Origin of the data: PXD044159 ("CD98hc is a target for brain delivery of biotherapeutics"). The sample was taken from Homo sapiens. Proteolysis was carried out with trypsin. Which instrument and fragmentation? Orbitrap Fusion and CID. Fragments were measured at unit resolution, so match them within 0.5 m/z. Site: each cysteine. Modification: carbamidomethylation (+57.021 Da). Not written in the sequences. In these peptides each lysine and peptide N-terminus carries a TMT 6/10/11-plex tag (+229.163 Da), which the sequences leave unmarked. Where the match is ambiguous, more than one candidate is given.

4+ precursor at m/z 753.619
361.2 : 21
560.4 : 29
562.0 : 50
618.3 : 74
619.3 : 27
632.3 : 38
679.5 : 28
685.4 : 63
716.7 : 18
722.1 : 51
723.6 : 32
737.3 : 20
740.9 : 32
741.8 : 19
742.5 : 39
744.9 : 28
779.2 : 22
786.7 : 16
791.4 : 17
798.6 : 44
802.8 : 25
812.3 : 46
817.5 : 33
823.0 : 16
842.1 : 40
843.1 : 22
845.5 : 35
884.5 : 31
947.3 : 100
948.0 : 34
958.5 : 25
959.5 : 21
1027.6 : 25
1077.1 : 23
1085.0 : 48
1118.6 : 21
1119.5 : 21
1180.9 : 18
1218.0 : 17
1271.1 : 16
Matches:
* MPCPQDCPISLHELMIHCWK as its M+1 isotope: 70%
* MPCPQ[+0.9840]DCPISLHELMIHCWK: 10%
Deamidation and a 13C precursor both add about 1 Da.
Fragment assignments for the first candidate:
  722.1 y3
  842.1 y11^2
  947.3 y13^2
  1085.0 y15^2
  723.6 y15^3
  361.2 b1
  618.3 b3
  958.5 b6
  1118.6 b7
  562.0 y2 or y11^3
  798.6 y10^2 or y17^3
  619.3 b3 13C